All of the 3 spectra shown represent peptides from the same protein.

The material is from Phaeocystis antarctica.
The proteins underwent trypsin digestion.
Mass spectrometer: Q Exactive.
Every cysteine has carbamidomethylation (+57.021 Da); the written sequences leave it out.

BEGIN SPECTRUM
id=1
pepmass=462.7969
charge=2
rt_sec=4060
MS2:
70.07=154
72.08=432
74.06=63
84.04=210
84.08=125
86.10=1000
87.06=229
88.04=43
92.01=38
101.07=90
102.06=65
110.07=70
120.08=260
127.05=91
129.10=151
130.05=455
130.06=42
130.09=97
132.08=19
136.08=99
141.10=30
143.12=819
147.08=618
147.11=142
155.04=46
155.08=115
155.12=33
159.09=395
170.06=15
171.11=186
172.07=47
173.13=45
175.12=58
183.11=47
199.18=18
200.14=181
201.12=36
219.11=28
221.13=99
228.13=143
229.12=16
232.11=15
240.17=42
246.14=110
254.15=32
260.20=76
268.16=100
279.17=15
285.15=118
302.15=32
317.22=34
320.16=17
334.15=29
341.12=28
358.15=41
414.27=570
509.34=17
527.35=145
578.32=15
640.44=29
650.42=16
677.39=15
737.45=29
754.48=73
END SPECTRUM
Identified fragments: 147.11 y1, 260.20 y2, 317.22 y3, 414.27 y4, 527.35 y5, 640.44 y6, 754.48 y7, 171.11 b2, 285.15 b3, 129.10 y1-H2O, 130.09 y1-NH3, 737.45 y7-NH3, 143.12 a2, 155.08 internal PG, 200.14 internal LN-CO, 228.13 internal LN, 268.16 internal IPG, 70.07 imm(P), 84.08 imm(K-NH3), 86.10 imm(L/I), 87.06 imm(N)
Candidate sequences:
* GLNIIPGIK: 99%

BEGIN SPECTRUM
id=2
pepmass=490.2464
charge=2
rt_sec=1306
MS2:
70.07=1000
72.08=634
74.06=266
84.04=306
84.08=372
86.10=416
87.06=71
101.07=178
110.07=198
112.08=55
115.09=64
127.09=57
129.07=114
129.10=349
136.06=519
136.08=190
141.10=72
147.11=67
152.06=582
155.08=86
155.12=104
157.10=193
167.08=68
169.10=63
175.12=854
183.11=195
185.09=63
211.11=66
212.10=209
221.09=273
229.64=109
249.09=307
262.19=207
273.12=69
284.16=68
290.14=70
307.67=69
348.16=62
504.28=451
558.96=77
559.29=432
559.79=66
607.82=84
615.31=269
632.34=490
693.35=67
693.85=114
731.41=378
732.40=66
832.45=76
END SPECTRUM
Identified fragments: 175.12 y1, 290.14 y2, 504.28 y4, 632.34 y5, 731.41 y6, 832.45 y7, 249.09 b2, 348.16 b3, 273.12 y2-NH3, 615.31 y5-NH3, 307.67 y5-H2O 2+, 185.09 b2-CH4SO, 221.09 a2, 72.08 imm(V), 74.06 imm(T), 84.04 imm(Q-NH3), 86.10 imm(L/I), 101.07 imm(Q)
Candidate sequences:
* M(ox)TVQTLDR: 99%

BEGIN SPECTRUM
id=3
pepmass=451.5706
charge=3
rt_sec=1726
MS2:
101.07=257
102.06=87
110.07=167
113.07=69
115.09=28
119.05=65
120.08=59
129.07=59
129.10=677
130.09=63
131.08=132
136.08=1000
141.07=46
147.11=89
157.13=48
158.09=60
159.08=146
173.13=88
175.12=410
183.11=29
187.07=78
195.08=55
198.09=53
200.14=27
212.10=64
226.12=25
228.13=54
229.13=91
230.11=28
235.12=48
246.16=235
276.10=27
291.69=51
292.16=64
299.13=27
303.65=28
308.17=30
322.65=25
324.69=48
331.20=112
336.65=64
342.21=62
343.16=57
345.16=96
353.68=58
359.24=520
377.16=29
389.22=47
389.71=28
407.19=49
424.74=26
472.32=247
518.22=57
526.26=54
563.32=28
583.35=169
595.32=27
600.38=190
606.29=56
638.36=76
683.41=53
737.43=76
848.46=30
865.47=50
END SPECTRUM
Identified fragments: 175.12 y1, 246.16 y2, 359.24 y3, 472.32 y4, 600.38 y5, 595.32 y10 2+, 292.16 b2, 407.19 b3, 606.29 b5, 303.65 b5 2+, 377.16 b6 2+, 158.09 y1-NH3, 229.13 y2-NH3, 342.21 y3-NH3, 583.35 y5-NH3, 683.41 y6-CH4SO, 563.32 y10-CH4SO 2+, 159.08 internal DA-CO, 187.07 internal DA, 276.10 internal QM(ox), 101.07 imm(Q), 136.08 imm(Y)
Candidate sequences:
* YKDAQM(ox)QLLAR: 99%

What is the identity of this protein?
Fructose-bisphosphate aldolase (PANT1444_LOCUS15377, A0A7S0EZV7).

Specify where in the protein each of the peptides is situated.
GLNIIPGIK (101-109), MTVQTLDR (256-263), YKDAQMQLLAR (325-335).

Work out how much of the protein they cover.
The covered part amounts to 28 of 366 residues (8%).